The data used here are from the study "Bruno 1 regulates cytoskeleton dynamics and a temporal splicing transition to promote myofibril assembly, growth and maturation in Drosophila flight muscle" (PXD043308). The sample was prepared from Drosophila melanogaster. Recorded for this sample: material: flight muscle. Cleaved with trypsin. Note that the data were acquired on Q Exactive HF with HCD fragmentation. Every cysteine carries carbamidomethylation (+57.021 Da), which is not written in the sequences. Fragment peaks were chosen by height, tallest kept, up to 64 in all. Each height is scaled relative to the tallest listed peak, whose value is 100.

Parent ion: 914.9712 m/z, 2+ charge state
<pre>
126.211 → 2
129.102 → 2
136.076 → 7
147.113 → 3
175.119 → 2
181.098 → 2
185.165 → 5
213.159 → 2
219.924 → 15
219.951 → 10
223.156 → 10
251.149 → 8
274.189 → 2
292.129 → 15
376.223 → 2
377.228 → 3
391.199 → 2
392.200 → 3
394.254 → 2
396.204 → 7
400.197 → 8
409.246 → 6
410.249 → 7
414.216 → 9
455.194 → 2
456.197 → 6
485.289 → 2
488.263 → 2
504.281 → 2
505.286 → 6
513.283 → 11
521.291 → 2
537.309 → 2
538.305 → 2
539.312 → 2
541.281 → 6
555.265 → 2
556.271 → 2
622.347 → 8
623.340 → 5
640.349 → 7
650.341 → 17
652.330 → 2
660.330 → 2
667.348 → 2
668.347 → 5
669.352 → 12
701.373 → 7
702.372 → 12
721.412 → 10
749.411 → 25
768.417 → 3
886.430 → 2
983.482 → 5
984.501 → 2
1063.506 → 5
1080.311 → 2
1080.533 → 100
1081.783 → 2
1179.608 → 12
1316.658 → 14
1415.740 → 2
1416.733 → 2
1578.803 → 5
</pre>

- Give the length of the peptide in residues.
  Peptide length = 15 residues.

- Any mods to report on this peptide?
  No, none to report.

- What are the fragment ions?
  - 136.076: imm Y
- 175.119: y1
- 223.156: a2
- 251.149: b2
- 274.189: y2
- 376.223: IYV internal
- 396.204: b3-H2O
- 400.197: YVH internal
- 414.216: b3
- 485.289: a4
- 513.283: b4
- 622.347: a5
- 650.341: b5
- 660.330: y5
- 721.412: a6
- 749.411: b6
- 886.430: y7
- 983.482: y8
- 1063.506: y9-NH3
- 1080.533: y9
- 1179.608: y10
- 1316.658: y11
- 1415.740: y12
- 1416.733: y12 M+1
- 1578.803: y13

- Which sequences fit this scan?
  HIYVHVPPPEQEEVR
Conf.: 0.99

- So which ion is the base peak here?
  The ion y9 accounts for m/z 1080.533: the last 9 residues (PPPEQEEVR), charge 1+.

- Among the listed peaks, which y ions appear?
  y1, y2, y5, y7, y8, y9, y10, y11, y12 and y13.

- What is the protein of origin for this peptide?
  LP21747p (GCR(ich), Q0IGW9), residues 134 to 148.

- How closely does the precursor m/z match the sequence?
  Calculated m/z 914.9707 implies an error of +0.6 ppm.